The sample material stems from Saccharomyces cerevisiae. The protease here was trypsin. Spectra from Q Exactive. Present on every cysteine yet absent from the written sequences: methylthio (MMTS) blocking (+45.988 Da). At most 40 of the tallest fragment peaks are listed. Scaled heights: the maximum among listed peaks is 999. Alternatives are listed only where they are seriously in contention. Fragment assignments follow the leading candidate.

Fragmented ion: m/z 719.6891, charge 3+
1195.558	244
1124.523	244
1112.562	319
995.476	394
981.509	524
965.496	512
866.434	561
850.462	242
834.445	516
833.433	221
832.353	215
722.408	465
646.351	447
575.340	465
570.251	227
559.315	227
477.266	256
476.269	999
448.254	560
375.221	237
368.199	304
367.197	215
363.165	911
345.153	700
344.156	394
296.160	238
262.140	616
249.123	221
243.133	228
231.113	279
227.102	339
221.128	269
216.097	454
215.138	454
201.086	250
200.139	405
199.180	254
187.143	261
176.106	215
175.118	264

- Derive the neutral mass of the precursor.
  The value is 2156.045 Da, the product of (m/z − 1.00728) and 3.

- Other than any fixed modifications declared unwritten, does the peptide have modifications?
  No modification to report.

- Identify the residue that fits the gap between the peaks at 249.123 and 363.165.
  Spacing 114.042 -> asparagine (N), residue mass 114.043.

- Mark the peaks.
  262.140 y2 +DK, 375.221 y3 +I, 476.269 y4 +T, 575.340 y5 +V, 722.408 y6 +F, 850.462 y7 +Q, 965.496 y8 +D, 1112.562 y9 +F, 249.123 b2 +FT, 363.165 b3 +N, 833.433 y7-NH3, 231.113 b2-H2O, 345.153 b3-H2O, 221.128 a2, 187.143 int. TI-CO, 215.138 int. TI, 216.097 int. TN, 227.102 int. PE, 344.156 int. TQN, 570.251 int. PETQN

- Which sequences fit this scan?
  FTNIPETQNFDQFVTIDK [near certain]

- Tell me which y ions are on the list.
  y2, y3, y4, y5, y6, y7, y8 and y9.

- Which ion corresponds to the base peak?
  Peak at m/z 476.269, assigned y4: the last 4 residues (TIDK), charge 1+.

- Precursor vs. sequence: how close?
  Error +1.3 ppm vs. calculated m/z 719.6881.

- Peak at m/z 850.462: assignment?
  The signal at m/z 850.462 is annotated y7: the last 7 residues (QFVTIDK), charge 1+.